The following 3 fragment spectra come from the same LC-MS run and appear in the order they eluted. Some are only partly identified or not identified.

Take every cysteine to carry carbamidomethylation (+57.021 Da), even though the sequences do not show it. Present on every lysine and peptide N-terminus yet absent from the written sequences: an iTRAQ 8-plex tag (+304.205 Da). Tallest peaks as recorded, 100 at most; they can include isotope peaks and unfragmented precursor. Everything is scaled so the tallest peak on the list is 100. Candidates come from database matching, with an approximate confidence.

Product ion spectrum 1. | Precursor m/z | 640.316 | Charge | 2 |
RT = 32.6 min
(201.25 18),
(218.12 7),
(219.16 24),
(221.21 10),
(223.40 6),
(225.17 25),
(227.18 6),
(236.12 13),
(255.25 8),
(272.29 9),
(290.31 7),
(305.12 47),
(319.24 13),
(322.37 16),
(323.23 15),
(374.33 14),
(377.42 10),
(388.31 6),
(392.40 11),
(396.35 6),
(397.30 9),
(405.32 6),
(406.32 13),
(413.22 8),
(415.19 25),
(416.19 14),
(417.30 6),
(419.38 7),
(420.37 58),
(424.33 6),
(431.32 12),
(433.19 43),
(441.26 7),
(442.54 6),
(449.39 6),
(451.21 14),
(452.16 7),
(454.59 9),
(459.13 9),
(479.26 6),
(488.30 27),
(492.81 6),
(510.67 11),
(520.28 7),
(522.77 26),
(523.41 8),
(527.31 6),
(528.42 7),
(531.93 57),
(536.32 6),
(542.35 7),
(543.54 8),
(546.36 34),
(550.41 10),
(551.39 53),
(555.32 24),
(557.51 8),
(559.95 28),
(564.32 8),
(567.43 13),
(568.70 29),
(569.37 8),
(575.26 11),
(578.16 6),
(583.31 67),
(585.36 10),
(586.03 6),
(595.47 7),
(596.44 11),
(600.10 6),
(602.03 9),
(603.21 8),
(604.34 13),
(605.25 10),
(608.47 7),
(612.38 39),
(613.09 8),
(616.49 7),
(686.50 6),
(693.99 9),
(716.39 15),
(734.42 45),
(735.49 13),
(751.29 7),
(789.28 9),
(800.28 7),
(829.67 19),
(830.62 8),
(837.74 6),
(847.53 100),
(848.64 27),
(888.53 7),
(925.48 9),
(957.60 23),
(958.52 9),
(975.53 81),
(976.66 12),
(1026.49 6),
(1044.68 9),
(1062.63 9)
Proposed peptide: none found
Measured neutral mass: 1278.617 Da

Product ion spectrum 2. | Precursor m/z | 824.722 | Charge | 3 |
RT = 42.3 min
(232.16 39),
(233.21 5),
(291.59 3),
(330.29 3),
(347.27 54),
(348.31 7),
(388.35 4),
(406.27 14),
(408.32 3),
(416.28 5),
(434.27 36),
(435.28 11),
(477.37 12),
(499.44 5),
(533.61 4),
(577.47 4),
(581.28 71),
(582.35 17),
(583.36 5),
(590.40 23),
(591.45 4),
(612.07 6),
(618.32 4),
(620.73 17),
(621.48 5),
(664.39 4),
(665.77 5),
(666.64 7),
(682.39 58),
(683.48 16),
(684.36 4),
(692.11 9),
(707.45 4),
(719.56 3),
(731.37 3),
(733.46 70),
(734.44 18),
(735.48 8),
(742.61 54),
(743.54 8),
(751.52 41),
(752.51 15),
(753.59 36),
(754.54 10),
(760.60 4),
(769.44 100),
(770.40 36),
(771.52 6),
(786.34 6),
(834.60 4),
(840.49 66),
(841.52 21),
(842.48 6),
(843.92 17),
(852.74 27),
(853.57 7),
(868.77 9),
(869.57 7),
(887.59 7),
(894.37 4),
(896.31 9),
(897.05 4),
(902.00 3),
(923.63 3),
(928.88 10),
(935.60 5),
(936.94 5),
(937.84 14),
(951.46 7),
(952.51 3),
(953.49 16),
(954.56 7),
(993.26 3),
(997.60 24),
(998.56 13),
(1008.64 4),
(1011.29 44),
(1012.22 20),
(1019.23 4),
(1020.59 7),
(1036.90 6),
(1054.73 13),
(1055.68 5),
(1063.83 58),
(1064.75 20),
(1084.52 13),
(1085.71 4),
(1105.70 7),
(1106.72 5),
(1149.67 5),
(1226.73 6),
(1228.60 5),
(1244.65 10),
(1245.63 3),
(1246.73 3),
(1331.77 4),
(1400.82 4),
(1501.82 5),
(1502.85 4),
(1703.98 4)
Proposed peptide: TALYDESCSSTLASTFSN(deam)GR [95%]
Modifications: deamidation on N18; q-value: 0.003; Measured neutral mass: 2471.144 Da; Residues the ladder does not order: D5-E6, S10-T11
Fragment ions: 232.16 is y2, 330.29 is y3-NH3, 347.27 is y3, 406.27 is b1, 416.28 is y4-H2O, 434.27 is y4, 435.28 is y4 13C, 477.37 is b2, 581.28 is y5, 582.35 is y5 13C, 590.40 is b3, 591.45 is b3 13C, 664.39 is y6-H2O, 682.39 is y6, 683.48 is y6 13C, 751.52 is b11-H2O^2, 753.59 is b4, 754.54 is b4 13C, 760.60 is b11^2, 769.44 is y7, 770.40 is y7 13C, 840.49 is y8, 841.52 is y8 13C, 852.74 is b13^2, 896.31 is b14^2, 935.60 is y9-H2O, 953.49 is y9, 954.56 is y9 13C, 997.60 is b6, 1011.29 is b16-H2O^2, 1054.73 is b17-H2O^2 or y10, 1063.83 is b17^2, 1084.52 is b7, 1085.71 is b7 13C, 1149.67 is b19^2, 1226.73 is b8-H2O, 1228.60 is y12, 1244.65 is b8, 1245.63 is b8 13C, 1331.77 is b9, 1703.98 is b13

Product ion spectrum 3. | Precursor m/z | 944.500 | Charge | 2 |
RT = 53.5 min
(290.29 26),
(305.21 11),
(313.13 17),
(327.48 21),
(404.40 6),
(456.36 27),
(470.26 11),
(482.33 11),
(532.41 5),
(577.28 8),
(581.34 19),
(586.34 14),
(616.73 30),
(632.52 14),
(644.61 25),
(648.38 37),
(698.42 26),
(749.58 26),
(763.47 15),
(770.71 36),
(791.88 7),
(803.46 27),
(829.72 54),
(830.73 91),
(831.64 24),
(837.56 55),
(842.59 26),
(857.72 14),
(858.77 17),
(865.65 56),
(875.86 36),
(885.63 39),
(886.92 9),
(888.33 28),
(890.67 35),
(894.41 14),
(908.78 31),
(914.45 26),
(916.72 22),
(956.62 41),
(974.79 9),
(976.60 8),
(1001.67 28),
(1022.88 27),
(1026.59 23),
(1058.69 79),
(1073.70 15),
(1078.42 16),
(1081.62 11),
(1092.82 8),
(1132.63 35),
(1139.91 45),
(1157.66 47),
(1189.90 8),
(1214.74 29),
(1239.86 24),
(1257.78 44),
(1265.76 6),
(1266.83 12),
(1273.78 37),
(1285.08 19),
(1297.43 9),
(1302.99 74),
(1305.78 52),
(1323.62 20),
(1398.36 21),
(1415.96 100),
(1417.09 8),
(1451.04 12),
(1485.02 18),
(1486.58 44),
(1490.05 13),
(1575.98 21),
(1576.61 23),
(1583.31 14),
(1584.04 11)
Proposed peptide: VVLDVGSGTGILCM(ox)F [99%]
Modifications: oxidation on M14; Measured neutral mass: 1886.985 Da; Residues the ladder does not order: V2-L3, M14-F15
Fragment ions: 313.13 is y2, 404.40 is b1, 586.34 is y4, 616.73 is b3, 830.73 is b5, 831.64 is b5 13C, 857.72 is y7, 914.45 is y8, 974.79 is b7, 1001.67 is y9, 1058.69 is y10, 1132.63 is b9, 1157.66 is y11, 1189.90 is b10, 1285.08 is b11-H2O, 1302.99 is b11, 1415.96 is b12, 1417.09 is b12 13C, 1485.02 is y14, 1575.98 is b13

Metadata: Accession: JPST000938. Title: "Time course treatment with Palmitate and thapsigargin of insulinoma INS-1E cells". The sample under study is from Rattus rattus. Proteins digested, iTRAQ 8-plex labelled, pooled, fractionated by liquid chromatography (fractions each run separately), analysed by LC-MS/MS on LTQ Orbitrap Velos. Sample conditions: material: INS-1E insulinoma cells; strain: INS-1E. The protease here was trypsin. Peptides were fragmented with CID and the spectra were recorded on LTQ Orbitrap Velos. Expect fragment mass errors of up to 0.5 m/z.